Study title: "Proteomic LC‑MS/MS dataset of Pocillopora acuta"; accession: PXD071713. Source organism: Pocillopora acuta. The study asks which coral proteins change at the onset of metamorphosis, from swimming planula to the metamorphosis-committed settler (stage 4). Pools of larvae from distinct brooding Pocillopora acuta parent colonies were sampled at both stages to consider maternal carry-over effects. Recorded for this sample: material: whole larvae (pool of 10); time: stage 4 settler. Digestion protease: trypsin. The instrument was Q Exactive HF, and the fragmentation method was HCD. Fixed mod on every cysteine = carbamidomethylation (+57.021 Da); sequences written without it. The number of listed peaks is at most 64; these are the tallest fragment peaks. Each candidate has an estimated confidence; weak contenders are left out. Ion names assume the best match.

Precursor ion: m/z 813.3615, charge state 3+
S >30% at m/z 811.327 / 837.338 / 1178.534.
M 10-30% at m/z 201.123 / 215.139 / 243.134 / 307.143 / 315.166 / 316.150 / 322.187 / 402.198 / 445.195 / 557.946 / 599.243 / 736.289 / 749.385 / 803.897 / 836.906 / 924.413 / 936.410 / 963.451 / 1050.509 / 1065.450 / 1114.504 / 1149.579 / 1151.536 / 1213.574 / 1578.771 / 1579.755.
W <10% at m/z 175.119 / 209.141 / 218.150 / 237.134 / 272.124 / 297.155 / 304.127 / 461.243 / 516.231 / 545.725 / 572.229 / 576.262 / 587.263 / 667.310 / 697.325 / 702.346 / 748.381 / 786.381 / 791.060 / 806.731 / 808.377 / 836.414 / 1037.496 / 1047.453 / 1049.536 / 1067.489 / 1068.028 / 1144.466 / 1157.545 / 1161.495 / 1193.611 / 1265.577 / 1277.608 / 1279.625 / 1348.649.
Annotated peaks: y2 218.150; y4 461.243; y5 576.262; y6 736.289; y7 837.338; y8 936.410; y9 1065.450; y10 1178.534; y11 1277.608; y12 1348.649; b3 316.150; b4 445.195; b5 516.231; b6 587.263; b11 1161.495; y2-NH3 201.123; y9-H2O 1047.453; b11-NH3 1144.466; internal EAA 272.124
Ranking:
- SDLEAANNQM[Oxidation]AVLEVTCDNEAK 0.99
Mods: oxidation on M10 | Molecular formula: C97H160N28O41S2 | Monoisotopic mass: 2437.0737 Da | Matched intensity: 33% | From protein: Uncharacterized protein (pdam_00001018, A0A3M6T619) | Order not fixed by the main ion series: S1-L3, N7-M10, N19-E20, A21-K22